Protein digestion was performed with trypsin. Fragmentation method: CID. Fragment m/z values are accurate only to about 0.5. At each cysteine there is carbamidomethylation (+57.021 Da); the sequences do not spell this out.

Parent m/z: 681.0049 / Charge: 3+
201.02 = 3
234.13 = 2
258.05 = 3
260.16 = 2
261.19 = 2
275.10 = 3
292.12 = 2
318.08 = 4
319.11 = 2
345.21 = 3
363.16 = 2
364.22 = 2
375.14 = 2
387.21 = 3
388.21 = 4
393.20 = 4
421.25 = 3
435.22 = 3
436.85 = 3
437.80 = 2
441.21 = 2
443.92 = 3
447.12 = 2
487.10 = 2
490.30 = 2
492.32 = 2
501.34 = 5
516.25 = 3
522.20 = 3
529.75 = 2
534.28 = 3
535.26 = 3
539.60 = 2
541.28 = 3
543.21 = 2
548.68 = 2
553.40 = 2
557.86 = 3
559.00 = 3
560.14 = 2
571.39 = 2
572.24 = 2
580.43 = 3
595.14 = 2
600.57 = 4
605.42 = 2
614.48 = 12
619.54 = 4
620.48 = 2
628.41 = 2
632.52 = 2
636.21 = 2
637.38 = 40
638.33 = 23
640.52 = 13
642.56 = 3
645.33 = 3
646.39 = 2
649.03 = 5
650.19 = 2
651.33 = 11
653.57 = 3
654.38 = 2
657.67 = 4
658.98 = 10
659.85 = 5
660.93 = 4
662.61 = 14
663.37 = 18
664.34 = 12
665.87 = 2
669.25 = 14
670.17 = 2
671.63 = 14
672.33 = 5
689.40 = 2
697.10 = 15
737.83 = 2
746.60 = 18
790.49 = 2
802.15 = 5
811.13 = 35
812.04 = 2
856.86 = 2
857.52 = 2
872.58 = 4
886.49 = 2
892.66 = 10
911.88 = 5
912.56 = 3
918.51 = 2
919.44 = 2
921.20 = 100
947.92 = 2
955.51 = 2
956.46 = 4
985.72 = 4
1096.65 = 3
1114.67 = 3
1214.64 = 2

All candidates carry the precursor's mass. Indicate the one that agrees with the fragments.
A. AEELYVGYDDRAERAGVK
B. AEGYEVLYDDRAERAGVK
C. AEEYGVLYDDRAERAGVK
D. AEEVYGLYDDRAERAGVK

B - AEGYEVLYDDRAERAGVK. Tally of matched b and y ions: 12 for A, 17 for B, 14 for C and 13 for D.

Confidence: 99%
Peak labels: 201.02: b2; 258.05: b3; 614.48: y16+++; 640.52: y11++; 649.03: b6; 650.19: b6 iso1; 651.33: y17-H2O+++; 658.98: y6; 659.85: y6 iso1; 697.10: y12++; 746.60: y13++; 811.13: y14++; 892.66: y15++; 921.20: y16++